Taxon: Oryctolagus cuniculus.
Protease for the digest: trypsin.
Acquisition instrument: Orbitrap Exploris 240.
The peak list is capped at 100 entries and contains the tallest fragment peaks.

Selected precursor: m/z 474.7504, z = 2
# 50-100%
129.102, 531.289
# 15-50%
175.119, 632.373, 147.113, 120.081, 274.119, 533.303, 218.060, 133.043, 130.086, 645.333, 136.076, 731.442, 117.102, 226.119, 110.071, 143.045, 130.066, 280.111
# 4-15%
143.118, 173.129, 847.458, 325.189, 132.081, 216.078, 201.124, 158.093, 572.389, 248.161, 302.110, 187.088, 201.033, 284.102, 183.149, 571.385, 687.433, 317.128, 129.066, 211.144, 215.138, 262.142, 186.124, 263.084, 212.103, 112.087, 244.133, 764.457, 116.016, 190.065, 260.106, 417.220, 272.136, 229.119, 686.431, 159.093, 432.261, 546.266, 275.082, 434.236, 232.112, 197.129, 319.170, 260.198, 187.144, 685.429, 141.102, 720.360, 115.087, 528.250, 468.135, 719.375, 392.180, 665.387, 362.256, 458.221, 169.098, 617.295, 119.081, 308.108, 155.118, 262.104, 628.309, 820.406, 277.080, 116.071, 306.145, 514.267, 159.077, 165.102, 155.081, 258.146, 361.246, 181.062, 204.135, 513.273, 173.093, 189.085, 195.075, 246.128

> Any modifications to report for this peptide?
Yes, this peptide carries carbamidomethylation on C2.

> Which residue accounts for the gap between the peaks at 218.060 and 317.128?
The spacing of 99.068 matches valine (V), whose residue mass is 99.068.

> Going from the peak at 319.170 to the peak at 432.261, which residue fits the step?
That is a gap of 113.091, so it matches leucine or isoleucine (L/I) (residue mass 113.084).

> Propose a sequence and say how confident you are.
- GC[Carbamidomethyl]VVTISGR | 99%

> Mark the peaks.
175.119	y1
632.373	y6
533.303	y5
218.060	b2
133.043	imm C(cam)
731.442	y7
158.093	y1-NH3
317.128	b3
112.087	imm R-NH3
190.065	a2
432.261	y4
319.170	y3

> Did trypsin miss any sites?
The peptide contains none.

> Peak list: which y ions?
y1, y3, y4, y5, y6 and y7.

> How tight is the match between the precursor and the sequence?
The deviation from the calculated m/z of 474.7502 is +0.4 ppm.